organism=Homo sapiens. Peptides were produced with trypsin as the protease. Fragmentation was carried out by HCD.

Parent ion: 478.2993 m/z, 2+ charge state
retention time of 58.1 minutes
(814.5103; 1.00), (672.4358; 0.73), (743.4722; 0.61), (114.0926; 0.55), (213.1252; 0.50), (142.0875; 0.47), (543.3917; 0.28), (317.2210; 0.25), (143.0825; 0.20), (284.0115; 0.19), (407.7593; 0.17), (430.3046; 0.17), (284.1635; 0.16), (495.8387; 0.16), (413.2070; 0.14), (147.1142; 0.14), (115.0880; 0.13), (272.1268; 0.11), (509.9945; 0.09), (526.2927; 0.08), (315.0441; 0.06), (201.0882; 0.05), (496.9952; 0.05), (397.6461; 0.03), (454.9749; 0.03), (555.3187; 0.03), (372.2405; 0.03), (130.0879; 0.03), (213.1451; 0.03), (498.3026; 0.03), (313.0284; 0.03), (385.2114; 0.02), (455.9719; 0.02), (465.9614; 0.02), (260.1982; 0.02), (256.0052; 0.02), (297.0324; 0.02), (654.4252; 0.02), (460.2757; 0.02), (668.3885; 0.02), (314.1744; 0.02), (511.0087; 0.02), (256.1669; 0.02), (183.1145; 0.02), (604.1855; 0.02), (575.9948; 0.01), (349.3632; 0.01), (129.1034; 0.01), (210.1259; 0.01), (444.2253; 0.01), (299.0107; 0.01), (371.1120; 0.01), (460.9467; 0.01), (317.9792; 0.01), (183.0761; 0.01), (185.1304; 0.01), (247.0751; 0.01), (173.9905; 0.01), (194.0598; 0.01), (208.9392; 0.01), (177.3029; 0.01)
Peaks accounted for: [(147.1142, "y1"), (260.1982, "y2"), (317.2210, "y3"), (430.3046, "y4"), (543.3917, "y5"), (672.4358, "y6"), (743.4722, "y7"), (372.2405, "y7^2+"), (814.5103, "y8"), (407.7593, "y8^2+"), (142.0875, "b1"), (213.1252, "b2"), (284.1635, "b3"), (413.2070, "b4"), (526.2927, "b5"), (129.1034, "y1-H2O"), (130.0879, "y1-NH3"), (654.4252, "y6-H2O"), (114.0926, "a1"), (185.1304, "a2"), (256.1669, "a3"), (385.2114, "a4"), (115.0880, "internal-AA-CO"), (143.0825, "internal-AA"), (183.0761, "internal-AE-H2O"), (201.0882, "internal-AE"), (272.1268, "internal-AAE"), (314.1744, "internal-AEI")]
ID: [Acetyl]-VAAEILGIK (99%)
Theoretical neutral mass: 954.5750 Da
Cleavages seen: 8 of 8
Taxon: Homo sapiens